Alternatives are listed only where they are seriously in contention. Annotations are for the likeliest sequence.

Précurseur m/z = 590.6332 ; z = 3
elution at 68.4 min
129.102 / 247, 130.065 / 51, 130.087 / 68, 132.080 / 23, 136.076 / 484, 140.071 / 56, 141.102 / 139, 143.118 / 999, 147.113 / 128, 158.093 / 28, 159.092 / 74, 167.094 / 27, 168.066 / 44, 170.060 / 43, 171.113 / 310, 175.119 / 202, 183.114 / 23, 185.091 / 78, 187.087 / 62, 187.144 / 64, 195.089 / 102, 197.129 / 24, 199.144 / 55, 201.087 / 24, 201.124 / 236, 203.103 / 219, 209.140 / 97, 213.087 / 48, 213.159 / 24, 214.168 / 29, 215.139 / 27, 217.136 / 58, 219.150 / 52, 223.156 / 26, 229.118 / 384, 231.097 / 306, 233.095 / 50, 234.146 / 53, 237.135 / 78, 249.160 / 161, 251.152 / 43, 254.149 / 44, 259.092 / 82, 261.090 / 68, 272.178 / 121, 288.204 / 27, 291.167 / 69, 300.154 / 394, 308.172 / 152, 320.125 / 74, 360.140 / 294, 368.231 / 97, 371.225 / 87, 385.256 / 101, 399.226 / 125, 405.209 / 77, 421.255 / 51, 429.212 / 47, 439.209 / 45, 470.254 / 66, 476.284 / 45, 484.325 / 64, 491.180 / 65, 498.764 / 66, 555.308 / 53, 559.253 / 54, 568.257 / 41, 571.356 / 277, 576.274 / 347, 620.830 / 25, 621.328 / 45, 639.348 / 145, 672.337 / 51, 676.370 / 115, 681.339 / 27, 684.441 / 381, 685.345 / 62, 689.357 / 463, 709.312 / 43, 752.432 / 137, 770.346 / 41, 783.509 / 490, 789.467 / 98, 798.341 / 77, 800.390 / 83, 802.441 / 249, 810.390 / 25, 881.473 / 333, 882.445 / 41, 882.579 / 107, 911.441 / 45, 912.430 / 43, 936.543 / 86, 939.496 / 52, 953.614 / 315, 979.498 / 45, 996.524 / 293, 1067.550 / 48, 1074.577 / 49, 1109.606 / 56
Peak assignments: [(147.11, "y1 +K"), (234.15, "y2 +S"), (291.17, "y3 +G"), (405.21, "y4 +N"), (576.27, "y6 +GN"), (689.36, "y7 +I"), (802.44, "y8 +I"), (939.50, "y9 +H"), (470.25, "y9^2"), (996.52, "y10 +G"), (498.76, "y10^2"), (1109.61, "y11 +I"), (555.31, "y11^2"), (620.83, "y12^2 +M"), (685.35, "y13^2 +E"), (800.39, "y15^2 +TE"), (171.11, "b2 +GI"), (129.10, "y1-H2O"), (130.09, "y1-NH3"), (559.25, "y6-NH3"), (672.34, "y7-NH3"), (979.50, "y10-NH3"), (254.15, "b3-H2O"), (143.12, "a2"), (308.17, "internal IGH"), (360.14, "internal TEE"), (421.26, "internal IGHI"), (439.21, "internal MIGH"), (491.18, "internal TEEM")]
Possible identities:
- GITEEMIGHIIGNNGSK | 0.99
Formula: C74H124N22O26S | Bond coverage: 13 of 16 | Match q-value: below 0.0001 | Source protein: K Homology domain-containing protein (DPMN_174096, A0A9D4E5M6) | Protein's organism: Dreissena polymorpha | Precursor neutral mass: 1768.878 Da

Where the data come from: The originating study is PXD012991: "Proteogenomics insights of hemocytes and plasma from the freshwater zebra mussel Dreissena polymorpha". The specimen is from Dreissena polymorpha. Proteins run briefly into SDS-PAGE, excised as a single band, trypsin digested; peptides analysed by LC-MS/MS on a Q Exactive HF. Digestion of the proteins employed trypsin.